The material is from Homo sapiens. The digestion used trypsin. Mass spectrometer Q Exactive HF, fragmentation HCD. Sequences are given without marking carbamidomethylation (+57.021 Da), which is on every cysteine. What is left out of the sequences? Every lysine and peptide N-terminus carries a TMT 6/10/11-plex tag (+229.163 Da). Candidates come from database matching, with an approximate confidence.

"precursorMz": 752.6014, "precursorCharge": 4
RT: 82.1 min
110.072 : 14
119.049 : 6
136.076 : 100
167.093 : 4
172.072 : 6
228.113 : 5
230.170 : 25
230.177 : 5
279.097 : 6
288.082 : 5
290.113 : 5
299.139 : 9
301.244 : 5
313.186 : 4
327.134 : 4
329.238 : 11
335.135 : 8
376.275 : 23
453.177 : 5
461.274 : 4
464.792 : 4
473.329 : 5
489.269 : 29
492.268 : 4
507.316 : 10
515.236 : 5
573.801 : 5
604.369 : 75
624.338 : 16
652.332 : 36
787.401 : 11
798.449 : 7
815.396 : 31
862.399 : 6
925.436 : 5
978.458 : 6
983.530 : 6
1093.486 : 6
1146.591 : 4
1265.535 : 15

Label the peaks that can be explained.
110.072 (Imm-H); 136.076 (Imm-Y); 172.072 (internal-GN); 230.170 (whole tag); 279.097 (internal-YD); 288.082 (internal-DGD); 299.139 (internal-YY-28); 301.244 (a1); 327.134 (internal-YY); 329.238 (b1); 335.135 (internal-GNY); 376.275 (y1); 461.274 (a2); 489.269 (b2); 492.268 (y7^2); 507.316 (y2); 573.801 (y8^2); 604.369 (y3); 624.338 (a3); 652.332 (b3); 787.401 (a4); 798.449 (y5); 815.396 (b4); 978.458 (b5); 983.530 (y7); 1093.486 (b6); 1146.591 (y8); 1265.535 (b8)

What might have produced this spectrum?
VCYYYDGDVGNYYYGQGHPMK (confidence 99%)

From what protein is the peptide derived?
Histone deacetylase 1 (HDAC1, Q13547), residues 11 to 31.

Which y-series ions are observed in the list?
y1, y2, y3, y5, y7 and y8.

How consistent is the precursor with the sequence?
We calculate m/z 752.6003, so the error is +1.4 ppm.

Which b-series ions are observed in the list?
b1, b2, b3, b4, b5, b6 and b8.